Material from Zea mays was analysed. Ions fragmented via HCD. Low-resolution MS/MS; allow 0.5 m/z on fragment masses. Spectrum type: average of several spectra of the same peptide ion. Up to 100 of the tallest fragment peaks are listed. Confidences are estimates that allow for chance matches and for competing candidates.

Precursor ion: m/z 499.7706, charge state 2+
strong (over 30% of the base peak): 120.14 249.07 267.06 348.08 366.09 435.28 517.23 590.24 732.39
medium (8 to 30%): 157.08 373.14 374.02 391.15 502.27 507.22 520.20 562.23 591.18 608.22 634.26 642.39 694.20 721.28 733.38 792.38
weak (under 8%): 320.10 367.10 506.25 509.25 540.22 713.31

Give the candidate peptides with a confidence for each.
EHVLEMLK
Match probability: 99%

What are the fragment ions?
391.15: y3+, 520.20: y4+, 732.39: y6+, 435.28: y7++, 267.06: b2+, 366.09: b3+, 608.22: b5+, 373.14: y3-H2O+, 502.27: y4-H2O+, 249.07: b2-H2O+, 348.08: b3-H2O+, 590.24: b5-H2O+, 721.28: b6-H2O+, 367.10: b3+ M+1, 591.18: b5-H2O+ M+1, 733.38: y6+ M+1

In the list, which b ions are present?
b2, b3 and b5.

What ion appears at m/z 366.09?
m/z 366.09 is labelled b3+, which refers to the first 3 residues (EHV), charge 1+.

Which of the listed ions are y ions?
y3, y4, y6 and y7.